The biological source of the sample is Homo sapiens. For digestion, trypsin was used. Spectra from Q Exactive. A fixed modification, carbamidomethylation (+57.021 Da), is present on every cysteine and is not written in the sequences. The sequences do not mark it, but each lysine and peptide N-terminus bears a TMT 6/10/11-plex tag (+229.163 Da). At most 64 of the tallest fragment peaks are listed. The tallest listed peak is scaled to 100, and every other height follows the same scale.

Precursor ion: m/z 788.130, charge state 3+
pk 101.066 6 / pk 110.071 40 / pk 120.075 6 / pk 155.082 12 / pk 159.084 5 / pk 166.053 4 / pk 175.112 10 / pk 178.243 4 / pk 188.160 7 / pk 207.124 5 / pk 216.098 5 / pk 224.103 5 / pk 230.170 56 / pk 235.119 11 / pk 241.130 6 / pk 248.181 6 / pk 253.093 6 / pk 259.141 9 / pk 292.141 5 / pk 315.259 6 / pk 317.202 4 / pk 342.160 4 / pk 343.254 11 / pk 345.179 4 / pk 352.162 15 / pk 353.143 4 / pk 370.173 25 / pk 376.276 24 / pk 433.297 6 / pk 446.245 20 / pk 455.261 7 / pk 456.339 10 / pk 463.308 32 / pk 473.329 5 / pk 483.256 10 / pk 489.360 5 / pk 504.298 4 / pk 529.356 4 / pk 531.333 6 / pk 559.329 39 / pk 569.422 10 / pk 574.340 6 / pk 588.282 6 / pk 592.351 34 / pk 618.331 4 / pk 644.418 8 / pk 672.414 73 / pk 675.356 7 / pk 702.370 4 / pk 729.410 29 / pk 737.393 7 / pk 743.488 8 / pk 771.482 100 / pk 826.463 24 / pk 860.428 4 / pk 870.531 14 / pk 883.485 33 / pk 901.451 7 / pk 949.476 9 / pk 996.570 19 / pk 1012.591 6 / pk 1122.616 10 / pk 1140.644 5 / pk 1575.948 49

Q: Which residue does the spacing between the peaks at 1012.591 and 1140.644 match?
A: They sit 128.053 apart, and that matches glutamine (Q) (residue mass 128.059).

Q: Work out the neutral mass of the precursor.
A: M = (m/z − 1.00728) × 3 = 2361.368 Da.

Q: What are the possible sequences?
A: SELLVPGSQLILGPHESK
Chance of being right: 99%

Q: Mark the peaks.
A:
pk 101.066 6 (n/a) / pk 110.071 40 (immonium H) / pk 120.075 6 (n/a) / pk 155.082 12 (internal PG) / pk 159.084 5 (n/a) / pk 166.053 4 (n/a) / pk 175.112 10 (n/a) / pk 178.243 4 (n/a) / pk 188.160 7 (n/a) / pk 207.124 5 (internal PH-CO) / pk 216.098 5 (internal SQ) / pk 224.103 5 (n/a) / pk 230.170 56 (whole tag) / pk 235.119 11 (internal PH) / pk 241.130 6 (n/a) / pk 248.181 6 (n/a) / pk 253.093 6 (n/a) / pk 259.141 9 (n/a) / pk 292.141 5 (internal GPH) / pk 315.259 6 (n/a) / pk 317.202 4 (b1) / pk 342.160 4 (n/a) / pk 343.254 11 (n/a) / pk 345.179 4 (n/a) / pk 352.162 15 (n/a) / pk 353.143 4 (n/a) / pk 370.173 25 (internal PGSQ) / pk 376.276 24 (y1) / pk 433.297 6 (n/a) / pk 446.245 20 (b2) / pk 455.261 7 (n/a) / pk 456.339 10 (n/a) / pk 463.308 32 (y2) / pk 473.329 5 (n/a) / pk 483.256 10 (internal PGSQL) / pk 489.360 5 (n/a) / pk 504.298 4 (n/a) / pk 529.356 4 (n/a) / pk 531.333 6 (a3) / pk 559.329 39 (b3) / pk 569.422 10 (n/a) / pk 574.340 6 (y3-H2O) / pk 588.282 6 (n/a) / pk 592.351 34 (y3) / pk 618.331 4 (n/a) / pk 644.418 8 (a4) / pk 672.414 73 (b4) / pk 675.356 7 (n/a) / pk 702.370 4 (n/a) / pk 729.410 29 (y4) / pk 737.393 7 (n/a) / pk 743.488 8 (a5) / pk 771.482 100 (b5) / pk 826.463 24 (y5) / pk 860.428 4 (n/a) / pk 870.531 14 (n/a) / pk 883.485 33 (y6) / pk 901.451 7 (n/a) / pk 949.476 9 (n/a) / pk 996.570 19 (y7) / pk 1012.591 6 (b8) / pk 1122.616 10 (n/a) / pk 1140.644 5 (b9) / pk 1575.948 49 (n/a)